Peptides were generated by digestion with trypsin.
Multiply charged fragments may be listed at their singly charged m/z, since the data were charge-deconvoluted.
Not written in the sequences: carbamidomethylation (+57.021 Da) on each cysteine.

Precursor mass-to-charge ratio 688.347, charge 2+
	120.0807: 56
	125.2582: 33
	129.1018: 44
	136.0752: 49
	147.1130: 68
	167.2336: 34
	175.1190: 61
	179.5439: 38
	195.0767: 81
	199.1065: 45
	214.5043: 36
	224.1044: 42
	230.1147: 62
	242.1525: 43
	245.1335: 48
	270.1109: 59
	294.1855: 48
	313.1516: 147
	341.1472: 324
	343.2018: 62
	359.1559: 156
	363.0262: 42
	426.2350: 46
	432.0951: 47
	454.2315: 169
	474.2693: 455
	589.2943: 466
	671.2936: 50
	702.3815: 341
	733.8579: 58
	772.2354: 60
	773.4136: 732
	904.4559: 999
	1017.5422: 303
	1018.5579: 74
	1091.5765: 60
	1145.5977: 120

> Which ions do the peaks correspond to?
175.1190 y1 +R, 474.2693 y4 +GLE, 589.2943 y5 +N[Deamidated], 702.3815 y6 +L, 773.4136 y7 +A, 904.4559 y8 +M, 1017.5422 y9 +L, 1145.5977 y11 +GA, 359.1559 b4, 270.1109 b3-H2O, 341.1472 b4-H2O, 454.2315 b5-H2O, 230.1147 int. TGA, 245.1335 int. LM

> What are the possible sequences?
ETGALMALN[Deamidated]GLER
Match confidence: almost certain, 99%

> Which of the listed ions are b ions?
b4.